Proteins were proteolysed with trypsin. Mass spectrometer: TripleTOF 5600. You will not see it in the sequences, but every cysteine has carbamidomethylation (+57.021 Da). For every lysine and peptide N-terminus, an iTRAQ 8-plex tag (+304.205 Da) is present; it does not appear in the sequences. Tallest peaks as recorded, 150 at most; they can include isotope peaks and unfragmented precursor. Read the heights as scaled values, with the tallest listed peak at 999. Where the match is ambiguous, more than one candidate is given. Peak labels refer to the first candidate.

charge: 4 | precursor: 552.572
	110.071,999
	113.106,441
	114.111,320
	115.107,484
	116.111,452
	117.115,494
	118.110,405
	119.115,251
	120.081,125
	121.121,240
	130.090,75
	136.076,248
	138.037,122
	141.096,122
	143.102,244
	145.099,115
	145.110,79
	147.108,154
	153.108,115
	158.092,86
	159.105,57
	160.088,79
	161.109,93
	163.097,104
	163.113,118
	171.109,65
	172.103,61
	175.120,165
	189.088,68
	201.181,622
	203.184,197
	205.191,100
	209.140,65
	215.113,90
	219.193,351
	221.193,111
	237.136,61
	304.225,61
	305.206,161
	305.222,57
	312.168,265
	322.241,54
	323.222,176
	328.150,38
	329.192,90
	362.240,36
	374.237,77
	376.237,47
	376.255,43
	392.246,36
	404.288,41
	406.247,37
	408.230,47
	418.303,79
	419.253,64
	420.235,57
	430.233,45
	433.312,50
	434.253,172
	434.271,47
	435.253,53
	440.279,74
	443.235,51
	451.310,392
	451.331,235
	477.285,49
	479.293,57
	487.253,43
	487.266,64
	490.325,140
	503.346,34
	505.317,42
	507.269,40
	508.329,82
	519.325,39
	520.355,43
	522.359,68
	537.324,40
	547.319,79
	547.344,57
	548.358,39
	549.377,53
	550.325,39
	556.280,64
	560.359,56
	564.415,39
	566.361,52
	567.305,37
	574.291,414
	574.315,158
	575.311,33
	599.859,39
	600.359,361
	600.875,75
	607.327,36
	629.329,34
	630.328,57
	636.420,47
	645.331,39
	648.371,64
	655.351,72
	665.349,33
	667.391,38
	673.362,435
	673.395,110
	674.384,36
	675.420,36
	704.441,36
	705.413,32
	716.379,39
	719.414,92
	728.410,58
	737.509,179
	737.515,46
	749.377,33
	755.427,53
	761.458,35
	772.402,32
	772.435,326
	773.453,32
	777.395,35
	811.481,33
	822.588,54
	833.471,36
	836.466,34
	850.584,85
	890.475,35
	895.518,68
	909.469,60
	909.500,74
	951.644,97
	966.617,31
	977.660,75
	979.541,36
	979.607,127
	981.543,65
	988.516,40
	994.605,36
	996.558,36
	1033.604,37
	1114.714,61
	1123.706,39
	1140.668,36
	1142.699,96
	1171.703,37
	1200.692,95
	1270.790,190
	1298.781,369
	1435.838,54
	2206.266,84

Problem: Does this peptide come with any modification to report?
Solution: None to report.

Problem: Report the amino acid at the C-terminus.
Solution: Arginine (R)

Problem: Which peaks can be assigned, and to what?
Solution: y(1) (175.120), y(3) (329.192), y(4) (430.233), y(5) (487.266), y(6) (574.291), y(7) (673.362), y(8) (772.435), y(9) (909.500), b(1) (737.515), b(2) (850.584), b(3)^2 (490.325), b(4) (1142.699), b(5)^2 (600.359), b(6) (1298.781), b(7) (1435.838), b(7)^3 (479.293), y(1)-NH3 (158.092), y(2)-NH3 (215.113), y(3)-NH3 (312.168), y(6)-H2O (556.280), y(7)-H2O (655.351), a(2) (822.588), a(3) (951.644), a(6) (1270.790), immonium H (110.071), immonium Y (136.076), reporter ion (113.106), reporter ion (114.111), reporter ion (115.107), reporter ion (116.111), reporter ion (117.115), reporter ion (118.110), reporter ion (119.115), reporter ion (121.121)

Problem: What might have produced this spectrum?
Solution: KLEYGVHVVSGTPGR (99%)

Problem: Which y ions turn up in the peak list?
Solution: y1, y3, y4, y5, y6, y7, y8 and y9.

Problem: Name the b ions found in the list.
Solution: b1, b2, b3, b4, b5, b6 and b7.

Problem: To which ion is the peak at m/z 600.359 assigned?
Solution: The ion observed at m/z 600.359 is b(5)^2. It represents the first 5 residues (KLEYG), charge 2+.

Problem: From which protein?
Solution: RNA helicase (Ahy_B04g070458, A0A444ZH12), residues 147 to 161; the same sequence is also encoded elsewhere (other genes: 1).